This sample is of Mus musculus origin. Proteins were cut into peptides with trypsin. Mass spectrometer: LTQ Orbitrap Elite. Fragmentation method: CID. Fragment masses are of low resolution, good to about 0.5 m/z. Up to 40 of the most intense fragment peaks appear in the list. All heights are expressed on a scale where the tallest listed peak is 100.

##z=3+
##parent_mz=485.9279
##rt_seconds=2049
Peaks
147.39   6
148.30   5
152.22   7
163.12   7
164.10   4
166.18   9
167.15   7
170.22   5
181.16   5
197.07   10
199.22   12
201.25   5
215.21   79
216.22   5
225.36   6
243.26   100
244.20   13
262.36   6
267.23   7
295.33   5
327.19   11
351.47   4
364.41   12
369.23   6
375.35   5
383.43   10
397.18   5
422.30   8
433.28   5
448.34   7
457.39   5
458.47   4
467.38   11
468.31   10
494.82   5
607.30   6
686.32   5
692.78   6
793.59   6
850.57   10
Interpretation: LEIIHGTEDLSTK - very likely
Modifications: none | Molecular formula: C63H106N16O23 | Explained intensity: 47% | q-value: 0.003 | Protein match: Serine protease 52 (Prss52, Q9D9M0) | Order not fixed by the main ion series: L1-E2, I3-H5, T7-D9, L10-T12
Fragment assignments: 243.26 b2, 215.21 a2, 850.57 y8, 448.34 y4, 147.39 y1, 793.59 y7